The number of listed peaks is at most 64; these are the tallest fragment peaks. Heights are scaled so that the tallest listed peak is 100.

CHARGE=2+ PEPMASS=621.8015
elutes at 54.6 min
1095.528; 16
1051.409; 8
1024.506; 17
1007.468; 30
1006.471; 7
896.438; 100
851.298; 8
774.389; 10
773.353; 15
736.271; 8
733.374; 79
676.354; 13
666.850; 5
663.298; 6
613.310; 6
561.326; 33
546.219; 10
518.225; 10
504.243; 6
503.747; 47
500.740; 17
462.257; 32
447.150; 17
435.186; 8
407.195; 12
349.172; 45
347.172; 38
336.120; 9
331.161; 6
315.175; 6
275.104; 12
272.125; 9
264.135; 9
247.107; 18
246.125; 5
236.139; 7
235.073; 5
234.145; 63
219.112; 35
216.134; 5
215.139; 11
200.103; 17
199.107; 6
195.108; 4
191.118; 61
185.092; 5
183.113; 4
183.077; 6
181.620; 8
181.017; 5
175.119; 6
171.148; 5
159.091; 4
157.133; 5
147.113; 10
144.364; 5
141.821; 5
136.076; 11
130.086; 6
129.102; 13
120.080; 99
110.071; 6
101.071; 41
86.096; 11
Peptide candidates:
#1 FAQYGDVIDSK [near certain]
PTMs: none | Elemental formula: C56H83N13O19 | Precursor mass error: -3.5 ppm | Cleavages seen: 10 of 10 | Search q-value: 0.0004 | Stretches of unproven order: none
Explained peaks:
y8: 896.438
immonium F: 120.080
y7: 733.374
y2: 234.145
a2: 191.118
y9-18(2+): 503.747
y3: 349.172
immonium Q: 101.071
b3: 347.172
b2: 219.112
y5: 561.326
y4: 462.257
y9-17: 1007.468
int. AQ: 200.103
y9: 1024.506
y10: 1095.528
y1-18: 129.102
y6: 676.354
immonium L/I: 86.096
immonium Y: 136.076
y1: 147.113
int. GDV: 272.125
int. YGD: 336.120
int. YGDV: 435.186
y1-17: 130.086
y3-18: 331.161
y9-17(2+): 504.243
y2-18: 216.134

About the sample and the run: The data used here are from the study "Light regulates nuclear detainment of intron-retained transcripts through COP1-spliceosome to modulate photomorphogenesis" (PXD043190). Sample from Arabidopsis thaliana. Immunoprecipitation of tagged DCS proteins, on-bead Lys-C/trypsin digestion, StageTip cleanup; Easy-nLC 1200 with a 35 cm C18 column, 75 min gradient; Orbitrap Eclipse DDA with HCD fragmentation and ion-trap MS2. Sample details: genotype: DCS2 overexpression (YFP tag); treatment: immunoprecipitation bait DCS2 (YFP tag). Protease used: trypsin. Spectra were acquired by HCD fragmentation.